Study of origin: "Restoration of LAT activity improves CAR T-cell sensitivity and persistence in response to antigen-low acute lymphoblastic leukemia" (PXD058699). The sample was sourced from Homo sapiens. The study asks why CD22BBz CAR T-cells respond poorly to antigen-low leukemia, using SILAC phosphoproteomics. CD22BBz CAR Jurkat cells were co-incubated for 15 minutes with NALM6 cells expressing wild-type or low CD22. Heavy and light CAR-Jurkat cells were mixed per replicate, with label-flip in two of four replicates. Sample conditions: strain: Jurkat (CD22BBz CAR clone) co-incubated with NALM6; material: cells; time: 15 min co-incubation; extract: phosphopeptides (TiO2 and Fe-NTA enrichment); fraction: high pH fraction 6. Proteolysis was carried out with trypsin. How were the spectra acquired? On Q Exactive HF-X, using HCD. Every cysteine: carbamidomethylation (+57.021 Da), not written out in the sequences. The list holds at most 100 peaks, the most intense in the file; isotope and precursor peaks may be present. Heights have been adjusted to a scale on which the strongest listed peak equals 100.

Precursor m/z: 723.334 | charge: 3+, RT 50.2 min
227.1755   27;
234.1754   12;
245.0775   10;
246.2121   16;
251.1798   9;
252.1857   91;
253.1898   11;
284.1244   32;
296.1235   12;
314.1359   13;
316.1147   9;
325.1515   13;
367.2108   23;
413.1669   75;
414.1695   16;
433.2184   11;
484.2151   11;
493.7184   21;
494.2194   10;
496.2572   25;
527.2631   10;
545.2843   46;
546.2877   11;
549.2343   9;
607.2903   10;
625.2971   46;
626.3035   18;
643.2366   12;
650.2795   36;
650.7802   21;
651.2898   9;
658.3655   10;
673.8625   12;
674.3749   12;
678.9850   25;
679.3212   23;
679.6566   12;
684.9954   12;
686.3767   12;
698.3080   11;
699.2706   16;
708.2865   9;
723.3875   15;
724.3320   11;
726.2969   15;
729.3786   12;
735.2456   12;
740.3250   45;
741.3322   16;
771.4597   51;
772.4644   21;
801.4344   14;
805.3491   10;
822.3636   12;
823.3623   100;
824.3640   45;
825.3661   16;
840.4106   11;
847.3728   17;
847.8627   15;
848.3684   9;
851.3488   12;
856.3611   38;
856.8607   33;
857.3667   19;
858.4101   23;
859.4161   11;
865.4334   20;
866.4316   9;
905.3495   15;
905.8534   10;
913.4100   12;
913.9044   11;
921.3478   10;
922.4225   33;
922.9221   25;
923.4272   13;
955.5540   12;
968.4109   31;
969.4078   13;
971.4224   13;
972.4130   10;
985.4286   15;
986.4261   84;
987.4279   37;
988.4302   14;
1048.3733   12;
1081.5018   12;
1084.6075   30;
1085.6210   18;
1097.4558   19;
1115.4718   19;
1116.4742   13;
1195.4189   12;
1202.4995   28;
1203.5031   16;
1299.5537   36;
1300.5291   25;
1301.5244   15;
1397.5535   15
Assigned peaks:
- y_2, 252.1857
- y_3, 367.2108
- y_4, 496.2572
- y_5, 625.2971
- y_6, 740.3250
- y_7, 921.3478
- y_11, 1397.5535
- y_11 2+, 699.2706
- y_15 2+, 905.3495
- y_16 2+, 971.4224
- b_2, 227.1755
- b_7, 771.4597
- b_9, 955.5540
- b_10, 1084.6075
- y_2-H2O, 234.1754
- y_5-H2O, 607.2903
- y_7-H3PO4, 823.3623
- y_8-H3PO4, 986.4261
- y_8-H3PO4 2+, 493.7184
- y_9-H3PO4, 1115.4718
- y_9-H2O, 1195.4189
- y_10-H3PO4, 1202.4995
- y_11-H3PO4, 1299.5537
- y_11-H3PO4 2+, 650.2795
- y_15-H3PO4 2+, 856.3611
- y_16-H3PO4 2+, 922.4225
- int DE, 245.0775
- int LK[Label:2H(4)], 246.2121
- int PGE, 284.1244
- int EPS-H2O, 296.1235
- int EPS, 314.1359
- int GEE, 316.1147
- int PGEE, 413.1669
- y_2 isotope, 253.1898
- int PGEE isotope, 414.1695
- y_8-H3PO4 2+ isotope, 494.2194
- y_5 isotope, 626.3035
- y_11-H3PO4 2+ isotope, 650.7802
- y_6 isotope, 741.3322
- b_7 isotope, 772.4644
- y_7-H3PO4 isotope, 824.3640
- y_7-H3PO4 2nd isotope, 825.3661
- y_15-H3PO4 2+ isotope, 856.8607
- y_15-H3PO4 2+ 2nd isotope, 857.3667
- y_15 2+ isotope, 905.8534
- y_16-H3PO4 2+ isotope, 922.9221
- y_16-H3PO4 2+ 2nd isotope, 923.4272
- y_8-H3PO4 isotope, 987.4279
- y_8-H3PO4 2nd isotope, 988.4302
- y_9-H3PO4 isotope, 1116.4742
- y_10-H3PO4 isotope, 1203.5031
Proposed peptide: LLK[Label:2H(4)]PGEEPSEYT[Phospho]DEEDTK[Label:2H(4)], probability 99%
Elemental formula: C89H131[2H]8N20O40P
Bonds covered: 11 of 17
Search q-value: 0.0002
Source protein: Membrane-associated progesterone receptor component 2 (PGRMC2, O15173)
Protein positions: 200-217
Organism: Homo sapiens
Neutral mass: 2166.980 Da
Order taken from the database: P4-E7, P8-S9, T17-K18